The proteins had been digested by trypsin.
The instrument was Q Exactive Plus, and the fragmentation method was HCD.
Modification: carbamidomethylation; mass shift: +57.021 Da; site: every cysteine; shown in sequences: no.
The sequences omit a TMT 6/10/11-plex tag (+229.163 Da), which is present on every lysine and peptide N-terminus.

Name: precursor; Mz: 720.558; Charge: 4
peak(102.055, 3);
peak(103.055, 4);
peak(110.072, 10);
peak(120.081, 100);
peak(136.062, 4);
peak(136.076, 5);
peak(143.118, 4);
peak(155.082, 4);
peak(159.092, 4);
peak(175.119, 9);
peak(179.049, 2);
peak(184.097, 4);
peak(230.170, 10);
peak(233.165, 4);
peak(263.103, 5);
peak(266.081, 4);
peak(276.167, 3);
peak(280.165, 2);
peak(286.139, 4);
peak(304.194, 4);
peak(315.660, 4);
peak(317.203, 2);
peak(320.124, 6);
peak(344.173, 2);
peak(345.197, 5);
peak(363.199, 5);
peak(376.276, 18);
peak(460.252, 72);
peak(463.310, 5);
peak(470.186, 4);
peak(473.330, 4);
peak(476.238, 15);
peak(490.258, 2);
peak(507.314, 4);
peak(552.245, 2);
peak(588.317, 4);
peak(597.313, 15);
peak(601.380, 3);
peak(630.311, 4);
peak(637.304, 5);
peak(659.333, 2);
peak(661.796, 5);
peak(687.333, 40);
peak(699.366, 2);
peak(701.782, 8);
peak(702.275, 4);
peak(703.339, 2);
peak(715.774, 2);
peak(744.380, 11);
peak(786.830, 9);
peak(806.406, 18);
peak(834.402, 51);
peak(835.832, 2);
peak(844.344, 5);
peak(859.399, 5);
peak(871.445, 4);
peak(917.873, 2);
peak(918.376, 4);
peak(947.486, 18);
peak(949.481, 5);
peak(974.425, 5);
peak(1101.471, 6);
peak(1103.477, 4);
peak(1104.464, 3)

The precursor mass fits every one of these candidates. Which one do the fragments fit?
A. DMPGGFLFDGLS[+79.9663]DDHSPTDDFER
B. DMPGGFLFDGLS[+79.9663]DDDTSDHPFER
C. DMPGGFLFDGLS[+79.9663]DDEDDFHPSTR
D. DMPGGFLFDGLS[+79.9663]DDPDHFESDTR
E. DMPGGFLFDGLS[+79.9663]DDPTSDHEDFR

C, i.e. DMPGGFLFDGLS[+79.9663]DDEDDFHPSTR. Matched b and y ions stand at 10 for A, 10 for B, 16 for C, 11 for D and 10 for E.

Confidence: near certain, 99%
Marked peaks:
102.06 imm(E)
110.07 imm(H)
120.08 imm(F)
155.08 internal PG
175.12 y1
230.17 whole tag
263.10 internal FD
276.17 y2
286.14 internal DGL
317.20 a1
320.12 internal FDG
345.20 b1
363.20 y3
460.25 y4
476.24 b2
552.25 y9++
597.31 y5
630.31 b4
687.33 b5
701.78 y12-H3PO4++
744.38 y6
786.83 y14-H3PO4++
806.41 a6
834.40 b6
844.34 y15-H3PO4++
859.40 y7
917.87 y16-H3PO4++
918.38 y16-H3PO4++ isotope
947.49 b7
974.43 y8
1103.48 y9